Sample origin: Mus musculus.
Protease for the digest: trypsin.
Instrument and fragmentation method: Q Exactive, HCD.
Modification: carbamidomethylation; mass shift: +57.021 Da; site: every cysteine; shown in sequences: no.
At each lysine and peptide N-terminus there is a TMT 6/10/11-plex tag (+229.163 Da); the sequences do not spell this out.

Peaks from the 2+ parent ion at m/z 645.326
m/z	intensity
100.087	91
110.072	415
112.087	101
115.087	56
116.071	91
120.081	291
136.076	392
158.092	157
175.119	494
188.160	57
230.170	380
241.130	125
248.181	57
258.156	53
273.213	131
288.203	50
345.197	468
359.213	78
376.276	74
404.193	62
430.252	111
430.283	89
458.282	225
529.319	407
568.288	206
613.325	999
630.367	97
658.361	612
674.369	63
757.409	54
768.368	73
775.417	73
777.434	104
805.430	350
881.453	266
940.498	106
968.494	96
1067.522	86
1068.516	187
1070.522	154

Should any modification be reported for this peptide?
Affirmative: oxidation on M7.

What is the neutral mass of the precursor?
1288.637 Da, from (m/z − 1.00728) × 2.

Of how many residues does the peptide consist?
It has 8 residues.

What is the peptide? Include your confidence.
DLAEFYM[Oxidation]R
Confidence: high, 99%

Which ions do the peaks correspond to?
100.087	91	n/a
110.072	415	n/a
112.087	101	imm R-NH3
115.087	56	n/a
116.071	91	n/a
120.081	291	imm F
136.076	392	imm Y
158.092	157	y1-NH3
175.119	494	y1
188.160	57	n/a
230.170	380	tag ion
241.130	125	n/a
248.181	57	n/a
258.156	53	y2-CH4SO
273.213	131	n/a
288.203	50	n/a
345.197	468	b1
359.213	78	n/a
376.276	74	n/a
404.193	62	n/a
430.252	111	n/a
430.283	89	a2
458.282	225	b2
529.319	407	b3
568.288	206	y4-CH4SO
613.325	999	precursor-CH4SO++
630.367	97	a4
658.361	612	b4
674.369	63	n/a
757.409	54	n/a
768.368	73	y6-CH4SO
775.417	73	n/a
777.434	104	a5
805.430	350	b5
881.453	266	y7-CH4SO
940.498	106	a6
968.494	96	b6
1067.522	86	n/a
1068.516	187	n/a
1070.522	154	n/a

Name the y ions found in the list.
y1.

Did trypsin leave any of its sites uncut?
There are none.

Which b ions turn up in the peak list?
b1, b2, b3, b4, b5 and b6.

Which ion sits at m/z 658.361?
m/z 658.361 corresponds to b4, i.e. the first 4 residues (DLAE), charge 1+.